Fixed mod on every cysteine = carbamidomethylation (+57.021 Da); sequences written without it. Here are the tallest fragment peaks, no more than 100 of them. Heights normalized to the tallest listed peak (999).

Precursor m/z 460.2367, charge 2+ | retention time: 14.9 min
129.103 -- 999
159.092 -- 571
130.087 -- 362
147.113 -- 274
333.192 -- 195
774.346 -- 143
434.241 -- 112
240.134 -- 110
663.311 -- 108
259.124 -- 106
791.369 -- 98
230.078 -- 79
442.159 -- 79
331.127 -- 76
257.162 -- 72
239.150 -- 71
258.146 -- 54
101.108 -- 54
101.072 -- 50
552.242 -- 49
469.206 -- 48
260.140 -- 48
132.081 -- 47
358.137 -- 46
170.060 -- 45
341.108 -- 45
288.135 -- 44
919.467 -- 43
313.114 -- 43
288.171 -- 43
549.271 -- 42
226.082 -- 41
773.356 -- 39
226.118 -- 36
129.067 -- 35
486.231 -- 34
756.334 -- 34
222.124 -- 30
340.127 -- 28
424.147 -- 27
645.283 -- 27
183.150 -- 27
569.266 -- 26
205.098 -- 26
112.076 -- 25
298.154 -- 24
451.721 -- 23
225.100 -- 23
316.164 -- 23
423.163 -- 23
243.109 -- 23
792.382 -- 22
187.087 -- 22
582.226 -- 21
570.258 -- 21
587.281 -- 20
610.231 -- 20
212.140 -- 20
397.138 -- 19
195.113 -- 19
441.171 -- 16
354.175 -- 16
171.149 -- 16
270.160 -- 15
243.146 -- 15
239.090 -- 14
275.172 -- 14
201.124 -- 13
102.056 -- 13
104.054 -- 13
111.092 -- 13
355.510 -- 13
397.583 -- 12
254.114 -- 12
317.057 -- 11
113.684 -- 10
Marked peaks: 147.113 -> y1 | 333.192 -> y2 | 434.241 -> y3 | 549.271 -> y4 | 663.311 -> y5 | 791.369 -> y6 | 257.162 -> b2 | 486.231 -> b4 | 587.281 -> b5 | 773.356 -> b6 | 129.103 -> y1-18 | 130.087 -> y1-17 | 316.164 -> y2-17 | 774.346 -> y6-17 | 239.150 -> b2-18 | 240.134 -> b2-17 | 354.175 -> b3-17 | 469.206 -> b4-17 | 569.266 -> b5-18 | 570.258 -> b5-17 | 756.334 -> b6-17 | 101.108 -> a1 | 451.721 -> prec-17^2 | 919.467 -> prec | 230.078 -> int ND | 243.109 -> int QN | 260.140 -> int TW-28 | 288.135 -> int TW | 313.114 -> int NDT-18 | 331.127 -> int NDT | 358.137 -> int QND | 101.072 -> immonium Q | 159.092 -> immonium W
Matches:
- KQNDTWK	very strong
Formula: C40H62N12O13 | Mass error: +3.2 ppm | Intensity explained: 77% | Cleavages seen: 6 of 6 | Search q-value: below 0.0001 | Source protein: 5'-nucleotidase, C-terminal domain protein (Modular protein) (FUT82_02800, A0A0B7GW18) | Order not shown by the fragments: none

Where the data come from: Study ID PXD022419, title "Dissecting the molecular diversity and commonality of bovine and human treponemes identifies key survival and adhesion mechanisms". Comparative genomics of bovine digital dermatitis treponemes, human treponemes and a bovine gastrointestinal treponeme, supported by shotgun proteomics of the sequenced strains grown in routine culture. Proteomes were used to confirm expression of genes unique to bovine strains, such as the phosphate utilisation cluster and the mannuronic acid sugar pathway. Experimental condition: material: cell pellet. Protein digestion was performed with trypsin. Measured on Q Exactive.